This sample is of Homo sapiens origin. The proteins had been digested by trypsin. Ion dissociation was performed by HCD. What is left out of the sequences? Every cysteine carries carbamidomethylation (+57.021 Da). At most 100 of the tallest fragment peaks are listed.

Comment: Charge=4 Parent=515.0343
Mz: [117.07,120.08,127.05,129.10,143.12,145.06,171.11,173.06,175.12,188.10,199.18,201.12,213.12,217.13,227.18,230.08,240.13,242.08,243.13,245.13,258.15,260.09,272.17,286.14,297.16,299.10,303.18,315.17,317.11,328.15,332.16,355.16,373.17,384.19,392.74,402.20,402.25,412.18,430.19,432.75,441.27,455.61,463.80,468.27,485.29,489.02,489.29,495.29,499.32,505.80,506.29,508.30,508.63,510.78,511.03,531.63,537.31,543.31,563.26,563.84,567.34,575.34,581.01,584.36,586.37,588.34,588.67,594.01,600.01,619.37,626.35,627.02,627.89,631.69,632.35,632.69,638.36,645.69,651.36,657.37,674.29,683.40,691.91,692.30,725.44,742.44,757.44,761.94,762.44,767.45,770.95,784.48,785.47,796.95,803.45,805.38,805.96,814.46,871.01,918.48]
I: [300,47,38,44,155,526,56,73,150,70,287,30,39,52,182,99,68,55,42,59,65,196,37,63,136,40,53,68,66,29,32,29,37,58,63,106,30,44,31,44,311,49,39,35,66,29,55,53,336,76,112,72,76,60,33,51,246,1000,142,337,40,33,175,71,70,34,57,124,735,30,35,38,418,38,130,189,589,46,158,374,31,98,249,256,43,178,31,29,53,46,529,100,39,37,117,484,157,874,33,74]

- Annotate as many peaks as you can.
  175.12 y1, 303.18 y2, 402.25 y3, 586.37 y5, 463.80 y8^2, 499.32 y9^2, 563.84 y10^2, 627.89 y11^2, 691.91 y12^2, 742.44 y13^2, 495.29 y13^3, 770.95 y14^2, 814.46 y15^2, 543.31 y15^3, 871.01 y16^2, 581.01 y16^3, 600.01 y17^3, 638.36 y18^3, 657.37 y19^3, 145.06 b2, 260.09 b3, 317.11 b4, 430.19 b5, 725.44 y6-17, 619.37 y11-17^2, 683.40 y12-17^2, 761.94 y14-18^2, 762.44 y14-17^2, 805.96 y15-17^2, 127.05 b2-18, 242.08 b3-18, 299.10 b4-18, 412.18 b5-18, 117.07 a2, 402.20 a5, 143.12 internal GL-28, 171.11 internal GL, 173.06 internal GD, 201.12 internal LS, 230.08 internal GDG, 240.13 internal KE-18, 258.15 internal KE, 286.14 internal DGL, 315.17 internal GLSG, 373.17 internal DGLS

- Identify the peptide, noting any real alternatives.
  SGDGLSGTQKEAALRALVQR
ID confidence: 99%

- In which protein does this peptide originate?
  APOBEC1 complementation factor (A1CF, Q9NQ94), residues 7 to 26.